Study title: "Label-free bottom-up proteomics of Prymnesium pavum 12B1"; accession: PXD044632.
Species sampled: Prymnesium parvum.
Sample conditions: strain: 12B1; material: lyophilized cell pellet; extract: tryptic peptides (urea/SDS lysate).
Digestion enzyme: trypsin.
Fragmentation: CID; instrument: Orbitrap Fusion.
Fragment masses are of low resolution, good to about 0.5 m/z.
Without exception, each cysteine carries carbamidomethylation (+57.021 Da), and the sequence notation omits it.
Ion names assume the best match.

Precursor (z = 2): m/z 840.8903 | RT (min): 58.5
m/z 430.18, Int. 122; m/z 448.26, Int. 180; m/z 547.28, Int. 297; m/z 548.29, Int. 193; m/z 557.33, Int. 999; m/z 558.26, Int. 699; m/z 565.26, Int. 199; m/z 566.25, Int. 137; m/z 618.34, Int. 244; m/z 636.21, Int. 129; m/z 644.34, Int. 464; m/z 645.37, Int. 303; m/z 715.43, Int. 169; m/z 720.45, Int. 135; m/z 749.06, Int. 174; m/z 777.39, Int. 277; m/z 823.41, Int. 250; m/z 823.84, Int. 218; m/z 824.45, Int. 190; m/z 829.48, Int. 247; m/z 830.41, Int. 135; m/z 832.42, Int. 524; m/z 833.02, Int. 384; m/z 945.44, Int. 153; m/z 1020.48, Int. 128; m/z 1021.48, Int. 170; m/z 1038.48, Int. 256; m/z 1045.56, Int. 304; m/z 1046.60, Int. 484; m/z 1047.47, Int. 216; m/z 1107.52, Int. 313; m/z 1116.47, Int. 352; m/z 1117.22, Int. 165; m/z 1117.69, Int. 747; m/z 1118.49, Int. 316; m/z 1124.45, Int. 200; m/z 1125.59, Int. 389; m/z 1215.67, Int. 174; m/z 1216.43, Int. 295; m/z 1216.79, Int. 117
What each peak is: 557.33 is y5 | 644.34 is y6 | 715.43 is y7 | 829.48 is y8 | 1045.56 is y10 | 1116.47 is y11 | 1215.67 is y12 | 565.26 is b6 | 636.21 is b7 | 1124.45 is b12 | 448.26 is b5-H2O | 547.28 is b6-H2O | 618.34 is b7-H2O | 1020.48 is b11-NH3 | 830.41 is y8 M+1
Interpretation: SAGSYVATDNASPLDGR
P(correct): 90%
PTMs: none
Calculated monoisotopic mass: 1679.7751 Da
Matched intensity: 37%
Cleavages seen: 7 of 16
Protein match: Ubiquinol oxidase (AB1Y20_010323, A0AB34K6T3)
Protein positions: 103-119
Observed mass: 1679.766 Da
Stretches of unproven order: S1-Y5, T8-D9, P13-R17